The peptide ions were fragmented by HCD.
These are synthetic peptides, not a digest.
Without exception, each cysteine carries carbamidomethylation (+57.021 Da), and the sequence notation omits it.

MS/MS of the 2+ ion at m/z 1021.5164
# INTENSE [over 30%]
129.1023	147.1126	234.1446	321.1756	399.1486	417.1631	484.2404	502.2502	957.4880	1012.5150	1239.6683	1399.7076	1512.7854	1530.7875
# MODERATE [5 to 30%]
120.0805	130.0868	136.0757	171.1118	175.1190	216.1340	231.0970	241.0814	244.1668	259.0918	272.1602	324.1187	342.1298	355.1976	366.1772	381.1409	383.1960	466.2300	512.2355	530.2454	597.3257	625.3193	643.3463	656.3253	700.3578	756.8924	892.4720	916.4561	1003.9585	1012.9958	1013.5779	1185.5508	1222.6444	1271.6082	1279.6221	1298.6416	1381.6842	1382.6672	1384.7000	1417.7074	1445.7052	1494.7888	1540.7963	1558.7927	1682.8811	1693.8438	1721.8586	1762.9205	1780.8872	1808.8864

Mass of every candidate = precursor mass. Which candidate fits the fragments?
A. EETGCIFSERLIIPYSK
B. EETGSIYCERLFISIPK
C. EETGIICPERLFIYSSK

C: EETGIICPERLFIYSSK. Matched b and y ion counts: 7 for A, 6 for B and 22 for C.

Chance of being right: 0.99
Peak annotations:
mz,ion
147.1126,y1
234.1446,y2
321.1756,y3
484.2404,y4
597.3257,y5
1013.5779,y8
1239.6683,y10
1399.7076,y11
700.3578,y11++
1512.7854,y12
756.8924,y12++
1682.8811,y14
892.4720,y15++
259.0918,b2
417.1631,b4
530.2454,b5
1185.5508,b10
1298.6416,b11
1445.7052,b12
1558.7927,b13
1721.8586,b14
1808.8864,b15
129.1023,y1-H2O
130.0868,y1-NH3
216.1340,y2-H2O
466.2300,y4-H2O
1222.6444,y10-NH3
1381.6842,y11-H2O
1382.6672,y11-NH3
1494.7888,y12-H2O
241.0814,b2-H2O
342.1298,b3-H2O
399.1486,b4-H2O
512.2355,b5-H2O
625.3193,b6-H2O
1540.7963,b13-H2O
231.0970,a2
502.2502,a5
1417.7074,a12
1530.7875,a13
1780.8872,a15
1012.5150,prec-H2O++
1012.9958,prec-NH3++
171.1118,internal-GI
272.1602,internal-TGI
120.0805,F immonium
136.0757,Y immonium